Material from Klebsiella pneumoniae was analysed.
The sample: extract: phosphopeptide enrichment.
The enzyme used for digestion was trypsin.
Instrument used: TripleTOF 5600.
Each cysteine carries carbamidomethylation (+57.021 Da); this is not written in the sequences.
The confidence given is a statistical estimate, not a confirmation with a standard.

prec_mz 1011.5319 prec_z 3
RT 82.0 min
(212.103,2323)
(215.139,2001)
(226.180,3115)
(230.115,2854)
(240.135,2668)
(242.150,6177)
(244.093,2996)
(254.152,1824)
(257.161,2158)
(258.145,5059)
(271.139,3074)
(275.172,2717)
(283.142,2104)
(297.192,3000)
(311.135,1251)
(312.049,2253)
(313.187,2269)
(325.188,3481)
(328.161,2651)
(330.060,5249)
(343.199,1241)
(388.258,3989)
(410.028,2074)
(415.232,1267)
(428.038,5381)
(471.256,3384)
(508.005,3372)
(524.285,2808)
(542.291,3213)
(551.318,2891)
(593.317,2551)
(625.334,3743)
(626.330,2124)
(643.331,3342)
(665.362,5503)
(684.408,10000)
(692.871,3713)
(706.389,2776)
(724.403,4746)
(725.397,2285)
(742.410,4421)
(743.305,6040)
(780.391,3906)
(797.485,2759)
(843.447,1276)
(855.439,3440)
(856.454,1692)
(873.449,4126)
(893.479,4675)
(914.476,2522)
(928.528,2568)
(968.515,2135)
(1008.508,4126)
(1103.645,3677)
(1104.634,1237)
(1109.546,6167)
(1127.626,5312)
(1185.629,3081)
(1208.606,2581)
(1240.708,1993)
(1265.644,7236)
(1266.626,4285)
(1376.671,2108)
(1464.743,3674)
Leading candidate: AGTLQATVMLQAQAIAAQGVTDLDNYLQK
Confidence: 99%
Modifications: none | Chemical formula: C131H218N36O44S | Precursor error: +3.0 ppm | Intensity explained: 57% | Bond coverage: 19 of 28 | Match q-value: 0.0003 | Neutral mass: 3031.574 Da | Order not shown by the fragments: A1-T3, L10-A12, Q13-A16, A17-Q18, Q28-K29
Fragment annotation: 212.103 (b3-H2O); 215.139 (internal TL); 230.115 (b3); 242.150 (internal LQ); 257.161 (y2-H2O); 258.145 (y2-NH3); 271.139 (internal AQA); 275.172 (y2); 313.187 (internal LQA); 325.188 (b4-H2O); 328.161 (internal QAQ); 343.199 (b4); 388.258 (y3); 471.256 (b5); 524.285 (b6-H2O); 542.291 (b6); 551.318 (y4); 625.334 (b7-H2O); 643.331 (b7); 665.362 (y5); 724.403 (b8-H2O); 742.410 (b8); 780.391 (y6); 855.439 (b9-H2O); 873.449 (b9); 893.479 (y7); 968.515 (b10-H2O); 1008.508 (y8); 1109.546 (y9); 1185.629 (b12); 1208.606 (y10); 1265.644 (y11); 1376.671 (y12-NH3); 1464.743 (y13)